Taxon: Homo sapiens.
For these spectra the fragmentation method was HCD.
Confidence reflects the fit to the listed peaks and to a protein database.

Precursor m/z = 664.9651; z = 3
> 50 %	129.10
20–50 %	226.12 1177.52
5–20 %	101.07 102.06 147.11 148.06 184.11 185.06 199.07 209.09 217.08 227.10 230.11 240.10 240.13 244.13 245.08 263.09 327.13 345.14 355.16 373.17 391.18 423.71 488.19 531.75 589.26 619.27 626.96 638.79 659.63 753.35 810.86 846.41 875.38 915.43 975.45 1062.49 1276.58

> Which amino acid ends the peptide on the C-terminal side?
Residue: glutamate (E).

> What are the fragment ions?
148.06 y1 +E
263.09 y2 +D
391.18 y3 +K
619.27 y5 +PM
846.41 y7 +AR
423.71 y7++
975.45 y8 +E
1062.49 y9 +S
531.75 y9++
1177.52 y10 +D
589.26 y10++
1276.58 y11 +V
638.79 y11++
753.35 y13++ +TQ
810.86 y14++ +D
875.38 y15++ +E
244.13 b2 +DK
373.17 b3 +E
488.19 b4 +D
245.08 y2-H2O
226.12 b2-H2O
227.10 b2-NH3
355.16 b3-H2O
199.07 internal DT-H2O
217.08 internal DT
230.11 internal TQ
327.13 internal DTQ-H2O
345.14 internal DTQ
101.07 immonium Q
102.06 immonium E

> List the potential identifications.
DKEDTQVDSEARPMKDE
Reliability: near certain

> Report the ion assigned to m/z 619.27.
m/z 619.27, ion y5, the last 5 residues (PMKDE), charge 1+.

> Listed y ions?
y1, y2, y3, y5, y7, y8, y9, y10, y11, y13, y14 and y15.